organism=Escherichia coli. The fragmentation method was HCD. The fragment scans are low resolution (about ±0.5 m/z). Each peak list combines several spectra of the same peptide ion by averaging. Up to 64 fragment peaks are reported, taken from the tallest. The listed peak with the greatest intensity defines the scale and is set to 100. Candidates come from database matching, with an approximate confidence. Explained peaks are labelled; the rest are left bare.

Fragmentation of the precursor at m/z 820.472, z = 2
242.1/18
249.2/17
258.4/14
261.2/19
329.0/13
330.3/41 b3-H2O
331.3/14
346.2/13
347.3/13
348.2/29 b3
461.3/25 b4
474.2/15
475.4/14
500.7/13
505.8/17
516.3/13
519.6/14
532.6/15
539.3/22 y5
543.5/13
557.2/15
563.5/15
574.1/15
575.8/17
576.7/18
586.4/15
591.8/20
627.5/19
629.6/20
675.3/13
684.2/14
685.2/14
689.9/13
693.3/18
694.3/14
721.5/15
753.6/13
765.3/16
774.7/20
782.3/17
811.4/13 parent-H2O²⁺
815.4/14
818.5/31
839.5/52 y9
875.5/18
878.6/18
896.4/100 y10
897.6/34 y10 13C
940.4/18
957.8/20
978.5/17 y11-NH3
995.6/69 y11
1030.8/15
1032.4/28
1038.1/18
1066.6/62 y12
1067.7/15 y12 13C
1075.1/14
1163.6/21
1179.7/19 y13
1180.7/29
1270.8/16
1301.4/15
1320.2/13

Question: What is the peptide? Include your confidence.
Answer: VTFLLAVGGGSVL[Label:13C(6)]DGTK 99%

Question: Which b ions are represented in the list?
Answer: b3 and b4.

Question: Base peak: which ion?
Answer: The m/z 896.4 peak is y10, meaning the last 10 residues (GGGSVLDGTK), charge 1+.

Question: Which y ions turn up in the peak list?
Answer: y5, y9, y10, y11, y12 and y13.

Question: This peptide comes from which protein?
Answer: NADPH-dependent aldehyde reductase YqhD (yqhD, Q46856), residues 86 to 102.